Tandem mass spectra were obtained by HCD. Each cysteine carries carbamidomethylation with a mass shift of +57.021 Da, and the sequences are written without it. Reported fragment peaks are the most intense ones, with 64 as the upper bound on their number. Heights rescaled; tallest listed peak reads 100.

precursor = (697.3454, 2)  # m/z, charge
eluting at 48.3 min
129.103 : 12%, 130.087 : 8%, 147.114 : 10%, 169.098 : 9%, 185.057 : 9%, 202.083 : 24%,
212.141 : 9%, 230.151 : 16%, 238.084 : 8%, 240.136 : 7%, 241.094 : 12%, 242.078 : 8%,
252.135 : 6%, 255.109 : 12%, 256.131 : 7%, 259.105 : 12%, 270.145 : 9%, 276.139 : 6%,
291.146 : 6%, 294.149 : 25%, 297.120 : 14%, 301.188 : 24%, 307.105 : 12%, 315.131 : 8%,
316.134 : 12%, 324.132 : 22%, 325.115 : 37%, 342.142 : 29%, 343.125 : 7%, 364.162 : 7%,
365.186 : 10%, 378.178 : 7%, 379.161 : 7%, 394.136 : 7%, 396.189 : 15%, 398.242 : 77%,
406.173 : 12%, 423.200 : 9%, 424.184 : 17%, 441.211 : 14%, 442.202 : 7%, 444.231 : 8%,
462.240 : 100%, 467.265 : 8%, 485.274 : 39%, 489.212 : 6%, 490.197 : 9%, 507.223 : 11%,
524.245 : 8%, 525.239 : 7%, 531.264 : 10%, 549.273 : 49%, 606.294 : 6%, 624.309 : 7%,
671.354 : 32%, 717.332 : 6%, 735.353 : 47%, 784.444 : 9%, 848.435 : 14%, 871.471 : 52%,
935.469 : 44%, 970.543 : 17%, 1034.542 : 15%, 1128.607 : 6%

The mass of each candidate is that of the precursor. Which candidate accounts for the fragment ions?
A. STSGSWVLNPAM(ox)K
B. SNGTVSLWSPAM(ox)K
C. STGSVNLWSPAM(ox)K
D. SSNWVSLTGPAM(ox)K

The answer is B. Matched b and y ion counts: 4 for A, 11 for B, 7 for C and 4 for D.

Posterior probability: 99%
Peak labels:
- 147.11: y1
- 294.15: y2
- 365.19: y3
- 462.24: y4
- 549.27: y5
- 735.35: y6
- 848.44: y7
- 935.47: y8
- 1034.54: y9
- 202.08: b2
- 259.11: b3
- 129.10: y1-H2O
- 130.09: y1-NH3
- 230.15: y2-CH4SO
- 276.14: y2-H2O
- 301.19: y3-CH4SO
- 398.24: y4-CH4SO
- 444.23: y4-H2O
- 485.27: y5-CH4SO
- 531.26: y5-H2O
- 671.35: y6-CH4SO
- 784.44: y7-CH4SO
- 871.47: y8-CH4SO
- 970.54: y9-CH4SO
- 1128.61: y11-CH4SO
- 185.06: b2-NH3
- 241.09: b3-H2O
- 242.08: b3-NH3
- 342.14: b4-H2O
- 343.13: b4-NH3
- 441.21: b5-H2O
- 169.10: internal-PA
- 256.13: internal-SPA
- 316.13: internal-PAM(ox)